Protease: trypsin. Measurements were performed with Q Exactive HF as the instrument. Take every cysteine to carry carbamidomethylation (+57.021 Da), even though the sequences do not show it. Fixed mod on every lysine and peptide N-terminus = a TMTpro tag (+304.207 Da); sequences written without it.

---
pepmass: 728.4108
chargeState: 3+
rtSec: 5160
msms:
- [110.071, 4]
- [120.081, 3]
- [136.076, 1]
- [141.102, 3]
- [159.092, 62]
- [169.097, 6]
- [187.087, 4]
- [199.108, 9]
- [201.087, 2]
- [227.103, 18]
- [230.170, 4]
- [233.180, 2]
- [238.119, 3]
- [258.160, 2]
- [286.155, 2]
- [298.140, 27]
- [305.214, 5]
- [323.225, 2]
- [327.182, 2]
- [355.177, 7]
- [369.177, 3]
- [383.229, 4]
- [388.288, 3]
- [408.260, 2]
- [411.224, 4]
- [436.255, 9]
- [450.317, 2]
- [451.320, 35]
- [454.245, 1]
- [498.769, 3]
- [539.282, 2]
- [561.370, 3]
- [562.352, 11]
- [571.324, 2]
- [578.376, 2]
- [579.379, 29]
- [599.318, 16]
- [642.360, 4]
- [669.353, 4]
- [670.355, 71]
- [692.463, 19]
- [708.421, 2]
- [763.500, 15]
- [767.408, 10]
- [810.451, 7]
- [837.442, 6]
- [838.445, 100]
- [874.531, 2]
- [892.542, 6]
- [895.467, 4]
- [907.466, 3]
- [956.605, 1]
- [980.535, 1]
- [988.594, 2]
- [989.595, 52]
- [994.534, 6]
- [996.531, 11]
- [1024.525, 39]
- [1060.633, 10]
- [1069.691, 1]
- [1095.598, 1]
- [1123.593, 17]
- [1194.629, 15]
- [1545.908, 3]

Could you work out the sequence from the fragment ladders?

Neutral mass 2182.211 Da (precursor m/z 728.4108, 3+).

y series from the C-terminal end, starting value H2O + H+ (19.018):
y1 451.320: +432.302 = K(+304.21)
y2 579.379: +128.059 = Q
y3 692.463: +113.084 = L/I
y4 763.500: +71.037 = A
y5 892.542: +129.042 = E
y6 989.595: +97.053 = P
y7 1060.633: +71.038 = A
Taking the last y ion from MH+ leaves 1122.58 = a gap of unknown composition

The b ions, taken from the N-terminus, build up from a proton (1.007):
b1 436.255: +435.248 = M with the terminal +304.21
b2 599.318: +163.063 = Y
b3 670.355: +71.037 = A
b4 767.408: +97.053 = P
b5 838.445: +71.037 = A
b6 1024.525: +186.080 = W
b7 1123.593: +99.068 = V
b8 1194.629: +71.036 = A

The match is MYAPAWVAPEALQK (calculated mass 2182.211 Da). The ladders do not distinguish L from I.

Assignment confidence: 0.99
Annotated peaks: 838.45 [b5+] | 670.36 [b3+] | 159.09 [Imm-W] | 989.60 [y6+] | 1024.53 [b6+] | 451.32 [y1+] | 579.38 [y2+] | 298.14 [internal-APE] | 692.46 [y3+] | 227.10 [internal-PE] | 1123.59 [b7+] | 599.32 [b2+] | 763.50 [y4+] | 1194.63 [b8+] | 562.35 [y2-NH3+] | 996.53 [a6+] | 767.41 [b4+] | 1060.63 [y7+] | 436.26 [b1+] | 199.11 [internal-PE-CO] | 355.18 [internal-PAW] | 810.45 [a5+] | 169.10 [internal-AP] | 892.54 [y5+] | 305.21 [intact tag] | 411.22 [internal-PEAL] | 642.36 [a3+] | 369.18 [internal-APEA] | 141.10 [internal-AP-CO] | 561.37 [y2-H2O+] | 539.28 [internal-PEALQ] | 286.16 [internal-WV] | 258.16 [internal-WV-CO] | 201.09 [internal-EA] | 408.26 [a1+] | 571.32 [a2+] | 874.53 [y5-H2O+] | 454.25 [internal-PAWV] | 1095.60 [a7+] | 136.08 [Imm-Y]